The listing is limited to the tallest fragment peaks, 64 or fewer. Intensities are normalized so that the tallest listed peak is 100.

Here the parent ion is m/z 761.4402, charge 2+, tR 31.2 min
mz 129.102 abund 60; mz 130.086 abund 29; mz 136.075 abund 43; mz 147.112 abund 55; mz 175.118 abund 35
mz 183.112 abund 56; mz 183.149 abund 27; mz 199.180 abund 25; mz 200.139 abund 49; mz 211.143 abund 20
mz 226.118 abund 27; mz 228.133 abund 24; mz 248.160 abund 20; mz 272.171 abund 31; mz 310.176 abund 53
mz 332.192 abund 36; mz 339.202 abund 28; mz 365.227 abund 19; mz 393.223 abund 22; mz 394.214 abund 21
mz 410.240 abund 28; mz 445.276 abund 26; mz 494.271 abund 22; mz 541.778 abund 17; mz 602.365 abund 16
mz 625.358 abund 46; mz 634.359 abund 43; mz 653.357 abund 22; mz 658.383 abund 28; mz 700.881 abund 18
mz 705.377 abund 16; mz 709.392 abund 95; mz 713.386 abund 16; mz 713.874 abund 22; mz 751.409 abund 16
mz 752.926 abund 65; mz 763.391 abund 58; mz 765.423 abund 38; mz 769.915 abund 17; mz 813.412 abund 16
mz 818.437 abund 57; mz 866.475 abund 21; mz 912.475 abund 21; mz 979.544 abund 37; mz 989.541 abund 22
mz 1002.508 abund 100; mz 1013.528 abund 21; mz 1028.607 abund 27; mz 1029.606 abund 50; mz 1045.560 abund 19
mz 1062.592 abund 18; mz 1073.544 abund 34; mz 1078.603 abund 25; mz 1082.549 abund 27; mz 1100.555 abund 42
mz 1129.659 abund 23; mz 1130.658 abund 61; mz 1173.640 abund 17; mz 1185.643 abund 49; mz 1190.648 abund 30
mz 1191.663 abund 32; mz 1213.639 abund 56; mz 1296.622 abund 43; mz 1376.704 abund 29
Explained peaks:
y1: 147.112
y3: 332.192
y4: 445.276
y7: 658.383
y11: 1028.607
y12: 1129.659
b4: 393.223
b5: 494.271
b8: 751.409
y1-17: 130.086
a2: 129.102
a4: 365.227
precursor-17^2: 752.926
int. LGG: 228.133
Candidate: VGVHTGTVLGGVLGQK
Confidence in the match: 0.90
Other contenders: -
Modified residues: none
Chemical formula: C67H116N20O20
Calculated monoisotopic mass: 1520.8675 Da
Precursor error: -1.1 ppm
Bonds covered: 7 of 15
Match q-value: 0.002
Protein: Adenylate cyclase type 3 (ADCY3, O60266)
Neutral mass: 1520.866 Da
Order taken from the database: V1-H4, G6-V8, G10-V12, G14-Q15

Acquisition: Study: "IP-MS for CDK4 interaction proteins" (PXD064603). The biological material was derived from Homo sapiens. Conditions of this sample: strain: HEK-293T; material: cells; genotype: Flag empty vector; treatment: anti-Flag immunoprecipitation; time: 48 h after transfection; extract: Flag M2-agarose pull-down, SDS-PAGE. Protease for the digest: trypsin. MS2 spectra: HCD, acquired on Orbitrap Fusion Lumos.